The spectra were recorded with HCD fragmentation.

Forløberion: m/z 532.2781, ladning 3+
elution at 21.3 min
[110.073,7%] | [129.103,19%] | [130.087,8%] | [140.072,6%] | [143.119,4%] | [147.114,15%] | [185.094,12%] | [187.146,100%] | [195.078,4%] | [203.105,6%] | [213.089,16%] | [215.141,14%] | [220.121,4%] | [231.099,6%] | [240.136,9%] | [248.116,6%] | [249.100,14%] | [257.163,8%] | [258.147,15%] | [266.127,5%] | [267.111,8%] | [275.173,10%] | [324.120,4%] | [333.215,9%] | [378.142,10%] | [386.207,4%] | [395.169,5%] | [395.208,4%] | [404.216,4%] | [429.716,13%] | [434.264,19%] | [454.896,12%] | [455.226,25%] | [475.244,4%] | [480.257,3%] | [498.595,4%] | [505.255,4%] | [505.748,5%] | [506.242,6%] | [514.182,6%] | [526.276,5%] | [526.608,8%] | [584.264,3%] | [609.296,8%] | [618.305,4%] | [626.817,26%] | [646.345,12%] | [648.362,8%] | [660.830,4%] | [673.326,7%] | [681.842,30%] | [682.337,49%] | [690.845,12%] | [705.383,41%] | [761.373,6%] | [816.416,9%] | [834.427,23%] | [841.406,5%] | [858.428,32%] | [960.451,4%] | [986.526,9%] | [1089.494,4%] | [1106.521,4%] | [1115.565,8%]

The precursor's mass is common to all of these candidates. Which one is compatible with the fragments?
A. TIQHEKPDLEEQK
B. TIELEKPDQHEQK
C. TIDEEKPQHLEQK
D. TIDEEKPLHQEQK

Pick A, TIQHEKPDLEEQK.

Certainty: confident
Matched peaks: {"immonium H": 110.073, "y1-H2O": 129.103, "y1-NH3": 130.087, "y1": 147.114, "int. PD-CO": 185.094, "a2": 187.146, "int. PD": 213.089, "b2": 215.141, "int. HE-H2O": 249.100, "y2-H2O": 257.163, "y2-NH3": 258.147, "int. QH": 266.127, "int. HE": 267.111, "y2": 275.173, "y3-H2O": 386.207, "int. QHE": 395.169, "int. HEK": 395.208, "y3": 404.216, "y7^2": 429.716, "b8^2": 475.244, "b4": 480.257, "y12^3": 498.595, "precursor-H2O^3": 526.276, "precursor-NH3^3": 526.608, "int. PDLEE": 584.264, "y10-NH3^2": 618.305, "y10^2": 626.817, "y5": 646.345, "b11^2": 660.830, "y11-H2O^2": 681.842, "y11-NH3^2": 682.337, "y11^2": 690.845, "y6": 761.373, "y7-NH3": 841.406, "y7": 858.428, "y8": 986.526, "y9": 1115.565}